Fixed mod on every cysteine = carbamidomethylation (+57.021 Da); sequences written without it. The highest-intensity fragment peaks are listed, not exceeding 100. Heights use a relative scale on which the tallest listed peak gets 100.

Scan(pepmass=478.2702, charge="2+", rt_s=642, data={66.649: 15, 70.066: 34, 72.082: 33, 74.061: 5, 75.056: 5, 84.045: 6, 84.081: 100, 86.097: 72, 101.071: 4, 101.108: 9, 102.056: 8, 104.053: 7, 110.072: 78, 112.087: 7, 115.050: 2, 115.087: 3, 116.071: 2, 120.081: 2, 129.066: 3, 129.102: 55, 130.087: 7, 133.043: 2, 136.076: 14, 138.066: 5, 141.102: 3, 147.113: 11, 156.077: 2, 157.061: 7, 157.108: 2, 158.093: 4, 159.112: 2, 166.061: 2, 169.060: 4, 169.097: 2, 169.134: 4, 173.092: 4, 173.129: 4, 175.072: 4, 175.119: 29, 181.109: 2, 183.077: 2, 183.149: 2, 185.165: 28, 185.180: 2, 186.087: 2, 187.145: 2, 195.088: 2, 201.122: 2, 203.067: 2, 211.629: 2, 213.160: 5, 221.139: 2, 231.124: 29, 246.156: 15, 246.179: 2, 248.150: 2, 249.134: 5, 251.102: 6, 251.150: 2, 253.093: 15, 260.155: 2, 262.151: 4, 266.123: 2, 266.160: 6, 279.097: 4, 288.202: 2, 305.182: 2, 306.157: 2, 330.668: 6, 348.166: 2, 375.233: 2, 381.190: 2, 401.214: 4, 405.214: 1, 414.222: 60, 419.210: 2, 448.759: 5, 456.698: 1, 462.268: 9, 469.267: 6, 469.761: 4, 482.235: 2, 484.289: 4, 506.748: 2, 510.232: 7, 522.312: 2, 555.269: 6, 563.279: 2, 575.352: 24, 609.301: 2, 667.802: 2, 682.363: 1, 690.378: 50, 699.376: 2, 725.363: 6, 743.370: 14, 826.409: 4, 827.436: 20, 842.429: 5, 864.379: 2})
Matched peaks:
mz,ion
84.081,immonium K-NH3
86.097,immonium L/I
101.108,a1
110.072,immonium H
112.087,immonium R-NH3
157.108,y1-H2O
158.093,y1-NH3
175.119,y1
248.150,b2-H2O
249.134,b2-NH3
266.160,b2
288.202,y2
375.233,y3
381.190,b3
405.214,y7-H2O²⁺
414.222,y7²⁺
462.268,y4
469.267,parent-H2O²⁺
469.761,parent-NH3²⁺
575.352,y5
690.378,y6
827.436,y7
Leading candidate: KHDLSSLR
Assignment confidence: very high
Competing matches: nothing close
Mods: none
Formula: C40H70N14O13
Mass error: +1.2 ppm
Explained intensity: 51%
Backbone bonds with an ion: 7 of 7
Protein match: Acetyl-coenzyme A synthetase (acsA, Q1D984)
Position in protein: 387-394
Taxon: Myxococcus xanthus

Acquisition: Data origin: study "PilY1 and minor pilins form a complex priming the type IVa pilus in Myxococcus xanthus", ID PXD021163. The biological material was derived from Myxococcus xanthus DK 1622. Recorded for this sample: strain: DK1622 derivative. Protease used: trypsin. Mass spectrometer used: Q Exactive.